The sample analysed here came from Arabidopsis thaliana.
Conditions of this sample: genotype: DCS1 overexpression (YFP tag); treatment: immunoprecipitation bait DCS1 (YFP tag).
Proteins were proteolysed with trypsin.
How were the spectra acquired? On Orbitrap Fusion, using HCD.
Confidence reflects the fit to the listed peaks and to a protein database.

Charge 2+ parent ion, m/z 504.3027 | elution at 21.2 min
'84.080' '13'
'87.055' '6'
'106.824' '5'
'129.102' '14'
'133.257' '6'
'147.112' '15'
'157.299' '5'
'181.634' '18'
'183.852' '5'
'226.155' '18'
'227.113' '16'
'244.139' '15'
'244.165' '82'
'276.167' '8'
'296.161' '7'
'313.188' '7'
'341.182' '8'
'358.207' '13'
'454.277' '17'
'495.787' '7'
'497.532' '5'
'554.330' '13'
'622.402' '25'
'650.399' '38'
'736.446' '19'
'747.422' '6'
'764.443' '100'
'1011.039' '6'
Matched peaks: 147.112 is y1+ +K, 244.165 is y2+ +P, 358.207 is y3+ +N, 554.330 is y5+ +PV, 244.139 is b2+ +SR, 454.277 is b4+ +PL, 276.167 is b5++ +P, 650.399 is b6+ +V, 764.443 is b7+ +N, 129.102 is y1-H2O+, 226.155 is y2-H2O+, 341.182 is y3-NH3+, 227.113 is b2-NH3+, 747.422 is b7-NH3+, 622.402 is a6+, 736.446 is a7+, 495.787 is parent-NH3++, 84.080 is immonium K-NH3, 87.055 is immonium N
Leading candidate: SRPLPVNPK
Match confidence: 0.99
Chemical formula: C45H78N14O12
Theoretical neutral mass: 1006.5924 Da
Protein: Protein EXORDIUM-like 3 (EXL3, Q9FHM9)
Protein's organism: Arabidopsis thaliana
Observed mass: 1006.591 Da
Residues the ladder does not order: S1-R2, P3-L4